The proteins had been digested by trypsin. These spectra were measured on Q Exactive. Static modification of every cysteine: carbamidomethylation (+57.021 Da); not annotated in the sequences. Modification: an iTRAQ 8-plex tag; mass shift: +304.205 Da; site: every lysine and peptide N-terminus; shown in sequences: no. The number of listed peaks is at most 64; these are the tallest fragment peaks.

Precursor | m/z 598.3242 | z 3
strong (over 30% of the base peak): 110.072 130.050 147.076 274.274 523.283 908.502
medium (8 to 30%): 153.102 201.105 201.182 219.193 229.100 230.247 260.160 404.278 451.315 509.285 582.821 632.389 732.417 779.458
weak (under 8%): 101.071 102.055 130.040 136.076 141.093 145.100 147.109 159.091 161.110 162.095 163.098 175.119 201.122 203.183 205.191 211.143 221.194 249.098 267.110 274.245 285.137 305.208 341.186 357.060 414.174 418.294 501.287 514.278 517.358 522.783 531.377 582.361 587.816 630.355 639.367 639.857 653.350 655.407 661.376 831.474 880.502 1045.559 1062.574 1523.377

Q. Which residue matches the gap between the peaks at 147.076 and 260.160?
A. Gap 113.084: leucine or isoleucine (L/I), residue mass 113.084.

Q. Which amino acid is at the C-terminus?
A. Q, glutamine.

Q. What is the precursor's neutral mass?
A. The m/z less the proton mass (1.00728), all multiplied by 3, is 1791.951 Da.

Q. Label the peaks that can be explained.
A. y_1 +Q (147.076); y_2 +L (260.160); b_1 +V (404.278); b_2 +L (517.358); b_3 +D (632.389); b_4 +F (779.458); b_5 +E (908.502); b_6 +H (1045.559); b_6²⁺ (523.283); b_8²⁺ +FL (653.350); y_1-NH3 (130.050); b_6-H2O²⁺ (514.278); b_7-H2O²⁺ (587.816); a_5 (880.502); internal PM-CO (201.105); internal LP (211.143); internal PM (229.100); internal EH-H2O (249.098); internal EH (267.110); internal FEH (414.174); imm Q (101.071); imm E (102.055); imm H (110.072)

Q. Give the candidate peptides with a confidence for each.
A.
1) VLDFEHFLPMLQ, probability 99%